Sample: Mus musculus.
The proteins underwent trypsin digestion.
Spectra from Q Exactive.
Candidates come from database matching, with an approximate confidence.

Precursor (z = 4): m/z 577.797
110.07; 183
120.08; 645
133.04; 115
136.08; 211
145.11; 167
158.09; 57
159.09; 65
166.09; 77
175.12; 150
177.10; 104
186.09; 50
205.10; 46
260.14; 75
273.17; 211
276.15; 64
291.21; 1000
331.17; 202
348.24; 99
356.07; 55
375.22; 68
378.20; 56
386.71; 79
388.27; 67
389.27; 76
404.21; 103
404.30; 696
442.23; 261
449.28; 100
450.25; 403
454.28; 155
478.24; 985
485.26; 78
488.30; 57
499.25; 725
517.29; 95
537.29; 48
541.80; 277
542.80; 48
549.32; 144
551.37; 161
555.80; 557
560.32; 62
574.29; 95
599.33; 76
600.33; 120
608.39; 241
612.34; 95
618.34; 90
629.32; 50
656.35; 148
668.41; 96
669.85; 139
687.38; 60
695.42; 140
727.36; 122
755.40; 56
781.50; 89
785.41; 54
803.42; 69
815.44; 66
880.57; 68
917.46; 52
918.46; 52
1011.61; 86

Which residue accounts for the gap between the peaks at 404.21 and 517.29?
Between the peaks lies a gap of 113.08, matching leucine or isoleucine (L/I), for which the residue mass is 113.08.

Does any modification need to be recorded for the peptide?
Yep: an iTRAQ 4-plex tag on the N-terminus, deamidation on N11, carbamidomethylation on C13 and an iTRAQ 4-plex tag on K18.

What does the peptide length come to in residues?
Length: 18 residues.

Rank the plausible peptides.
(+144.10)-GAMITHQNIIN(+0.98)DC(+57.02)SGFIK(+144.10), probability 0.98

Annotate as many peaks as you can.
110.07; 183 immonium H
120.08; 645 immonium F
133.04; 115 immonium C(cam)
136.08; 211 unknown
145.11; 167 tag ion
158.09; 57 unknown
159.09; 65 unknown
166.09; 77 unknown
175.12; 150 unknown
177.10; 104 internal GF-28
186.09; 50 unknown
205.10; 46 internal GF
260.14; 75 unknown
273.17; 211 b2
276.15; 64 unknown
291.21; 1000 y1
331.17; 202 unknown
348.24; 99 unknown
356.07; 55 unknown
375.22; 68 unknown
378.20; 56 b6^2+
386.71; 79 unknown
388.27; 67 unknown
389.27; 76 unknown
404.21; 103 b3
404.30; 696 y2
442.23; 261 b7^2+
449.28; 100 unknown
450.25; 403 unknown
454.28; 155 unknown
478.24; 985 unknown
485.26; 78 unknown
488.30; 57 unknown
499.25; 725 b8^2+
517.29; 95 b4
537.29; 48 unknown
541.80; 277 unknown
542.80; 48 unknown
549.32; 144 unknown
551.37; 161 y3
555.80; 557 b9^2+
560.32; 62 unknown
574.29; 95 unknown
599.33; 76 unknown
600.33; 120 b5-18
608.39; 241 y4
612.34; 95 b10^2+
618.34; 90 b5
629.32; 50 unknown
656.35; 148 y10^2+
668.41; 96 unknown
669.85; 139 b11^2+
687.38; 60 unknown
695.42; 140 y5
727.36; 122 b12^2+
755.40; 56 b6
781.50; 89 unknown
785.41; 54 unknown
803.42; 69 unknown
815.44; 66 unknown
880.57; 68 unknown
917.46; 52 unknown
918.46; 52 unknown
1011.61; 86 unknown

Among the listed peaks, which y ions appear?
y1, y2, y3, y4, y5 and y10.